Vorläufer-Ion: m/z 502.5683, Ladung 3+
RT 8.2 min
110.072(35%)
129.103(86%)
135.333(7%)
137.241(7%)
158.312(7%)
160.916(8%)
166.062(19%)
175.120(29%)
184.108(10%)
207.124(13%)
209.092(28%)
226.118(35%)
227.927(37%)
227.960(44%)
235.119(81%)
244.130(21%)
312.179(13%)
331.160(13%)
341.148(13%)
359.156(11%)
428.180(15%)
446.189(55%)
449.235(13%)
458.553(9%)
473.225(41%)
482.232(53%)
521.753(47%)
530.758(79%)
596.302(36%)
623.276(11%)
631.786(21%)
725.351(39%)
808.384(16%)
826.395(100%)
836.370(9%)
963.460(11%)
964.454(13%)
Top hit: DKSDPHTEFHHR - 0.99
Formula: C64H92N22O21; Calculated monoisotopic mass: 1504.6807 Da; Precursor mass error: +1.5 ppm; Share of listed intensity explained: 72%; Cleavages seen: 10 of 11; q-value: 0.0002; Precursor neutral mass: 1504.683 Da
Peak annotations:
110.072(35%) = immonium H
129.103(86%) = ?
135.333(7%) = ?
137.241(7%) = ?
158.312(7%) = ?
160.916(8%) = ?
166.062(19%) = ?
175.120(29%) = y1
184.108(10%) = ?
207.124(13%) = int PH-CO
209.092(28%) = ?
226.118(35%) = b2-H2O
227.927(37%) = ?
227.960(44%) = ?
235.119(81%) = int PH
244.130(21%) = b2
312.179(13%) = y2
331.160(13%) = b3
341.148(13%) = ?
359.156(11%) = ?
428.180(15%) = b4-H2O
446.189(55%) = b4
449.235(13%) = y3
458.553(9%) = ?
473.225(41%) = y7-H2O++
482.232(53%) = y7++
521.753(47%) = y8-H2O++
530.758(79%) = y8++
596.302(36%) = y4
623.276(11%) = y10-NH3++
631.786(21%) = y10++
725.351(39%) = y5
808.384(16%) = y6-H2O
826.395(100%) = y6
836.370(9%) = ?
963.460(11%) = y7
964.454(13%) = ?

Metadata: The study covers Mus musculus and Heterocephalus glaber. Conditions of this sample: extract: in-gel tryptic digest. The protease used was trypsin. The spectra come from Orbitrap Exploris 480, and fragmentation was by HCD.